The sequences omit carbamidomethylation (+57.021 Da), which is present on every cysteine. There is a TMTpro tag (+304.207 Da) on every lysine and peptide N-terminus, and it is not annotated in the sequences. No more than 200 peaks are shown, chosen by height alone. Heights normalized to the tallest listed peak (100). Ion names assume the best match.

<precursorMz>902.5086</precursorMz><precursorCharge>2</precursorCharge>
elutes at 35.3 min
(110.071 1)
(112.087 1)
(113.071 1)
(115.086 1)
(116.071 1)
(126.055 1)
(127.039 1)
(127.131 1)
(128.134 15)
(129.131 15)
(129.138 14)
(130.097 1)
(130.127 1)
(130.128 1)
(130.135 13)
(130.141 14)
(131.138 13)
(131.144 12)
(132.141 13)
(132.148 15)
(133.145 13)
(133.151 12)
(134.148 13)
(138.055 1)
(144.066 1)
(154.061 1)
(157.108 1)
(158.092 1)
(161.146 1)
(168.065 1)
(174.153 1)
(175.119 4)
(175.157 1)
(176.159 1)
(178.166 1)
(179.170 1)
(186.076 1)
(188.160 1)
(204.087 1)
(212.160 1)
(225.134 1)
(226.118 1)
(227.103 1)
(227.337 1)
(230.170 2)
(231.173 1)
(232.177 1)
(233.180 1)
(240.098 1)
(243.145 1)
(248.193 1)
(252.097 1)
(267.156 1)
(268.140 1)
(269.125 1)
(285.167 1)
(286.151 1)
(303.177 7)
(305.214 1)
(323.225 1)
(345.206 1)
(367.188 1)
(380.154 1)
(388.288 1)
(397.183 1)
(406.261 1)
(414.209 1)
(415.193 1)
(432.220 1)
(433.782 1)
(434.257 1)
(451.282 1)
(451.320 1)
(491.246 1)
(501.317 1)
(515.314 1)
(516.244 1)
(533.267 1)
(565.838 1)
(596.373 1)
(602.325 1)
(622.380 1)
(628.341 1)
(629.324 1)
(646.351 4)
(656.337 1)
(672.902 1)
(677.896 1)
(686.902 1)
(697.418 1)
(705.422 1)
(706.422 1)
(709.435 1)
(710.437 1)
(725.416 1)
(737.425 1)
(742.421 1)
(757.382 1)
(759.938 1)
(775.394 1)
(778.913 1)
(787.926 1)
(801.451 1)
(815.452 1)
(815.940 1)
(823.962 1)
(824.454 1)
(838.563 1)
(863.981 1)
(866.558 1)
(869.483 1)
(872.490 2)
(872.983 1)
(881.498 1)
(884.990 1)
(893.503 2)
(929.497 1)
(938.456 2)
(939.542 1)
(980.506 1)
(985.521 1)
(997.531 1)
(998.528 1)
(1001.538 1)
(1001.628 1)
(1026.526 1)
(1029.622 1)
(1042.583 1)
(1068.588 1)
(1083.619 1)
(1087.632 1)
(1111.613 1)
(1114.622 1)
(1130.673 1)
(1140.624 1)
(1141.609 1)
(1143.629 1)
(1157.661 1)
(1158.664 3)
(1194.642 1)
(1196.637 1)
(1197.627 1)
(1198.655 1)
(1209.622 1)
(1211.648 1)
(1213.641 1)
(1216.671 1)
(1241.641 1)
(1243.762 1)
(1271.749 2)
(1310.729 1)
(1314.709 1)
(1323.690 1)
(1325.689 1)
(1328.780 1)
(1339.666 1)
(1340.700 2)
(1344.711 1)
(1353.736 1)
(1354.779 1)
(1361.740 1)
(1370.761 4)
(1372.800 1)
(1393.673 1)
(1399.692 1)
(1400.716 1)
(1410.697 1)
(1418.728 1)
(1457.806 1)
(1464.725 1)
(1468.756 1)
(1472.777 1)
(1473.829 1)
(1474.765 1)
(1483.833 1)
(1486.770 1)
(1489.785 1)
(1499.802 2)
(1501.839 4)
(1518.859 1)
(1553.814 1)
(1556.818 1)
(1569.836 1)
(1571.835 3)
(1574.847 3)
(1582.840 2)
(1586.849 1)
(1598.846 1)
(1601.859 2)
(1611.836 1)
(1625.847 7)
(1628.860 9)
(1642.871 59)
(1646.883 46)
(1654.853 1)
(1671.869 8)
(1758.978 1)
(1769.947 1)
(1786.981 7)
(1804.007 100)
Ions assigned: 112.087 [R-NH3 immonium] | 127.131 [reporter] | 128.134 [reporter] | 129.131 [reporter] | 129.138 [reporter] | 130.128 [reporter] | 130.135 [reporter] | 130.141 [reporter] | 131.138 [reporter] | 131.144 [reporter] | 132.141 [reporter] | 132.148 [reporter] | 133.145 [reporter] | 133.151 [reporter] | 134.148 [reporter] | 157.108 [y1-H2O] | 158.092 [y1-NH3] | 175.119 [y1] | 285.167 [y2-H2O] | 286.151 [y2-NH3] | 303.177 [y2] | 305.214 [cleaved tag] | 406.261 [a1] | 414.209 [y3-H2O] | 415.193 [y3-NH3] | 432.220 [y3] | 434.257 [b1] | 516.244 [y4-NH3] | 533.267 [y4] | 628.341 [y5-H2O] | 629.324 [y5-NH3] | 646.351 [y5] | 677.896 [b6-H2O^2] | 686.902 [b6^2] | 742.421 [b7-H2O^2] | 757.382 [y6-H2O] | 775.394 [y6] | 815.452 [b8^2] | 838.563 [a2] | 866.558 [b2] | 893.503 [precursor-H2O^2] | 938.456 [y7] | 1001.628 [a3] | 1029.622 [b3] | 1130.673 [a4] | 1158.664 [b4] | 1271.749 [b5] | 1353.736 [y8-NH3] | 1354.779 [b6-H2O] | 1370.761 [y8] | 1372.800 [b6] | 1483.833 [b7-H2O] | 1501.839 [b7] | 1804.007 [precursor]
Top candidate: EKYEITEQR (probable)
Formula: C67[13C]14H132N16[15N]4O25; Monoisotopic mass: 1803.0024 Da; Backbone bonds with an ion: 8 of 8; Precursor neutral mass: 1803.003 Da; Order not shown by the fragments: none

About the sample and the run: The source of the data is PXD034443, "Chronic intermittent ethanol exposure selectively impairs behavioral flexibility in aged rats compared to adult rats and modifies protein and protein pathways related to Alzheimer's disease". The biological source of the sample is Rattus norvegicus. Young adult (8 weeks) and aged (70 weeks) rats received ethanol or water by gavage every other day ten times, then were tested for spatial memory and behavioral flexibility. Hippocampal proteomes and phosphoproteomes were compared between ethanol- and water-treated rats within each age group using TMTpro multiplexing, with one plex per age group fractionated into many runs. Sample details: material: hippocampus; time: aged (70 weeks old at start); tmt mix: ethanol gavage and water gavage rats; fraction: 21. Digestion of the proteins employed trypsin. Spectra were acquired on Q Exactive HF.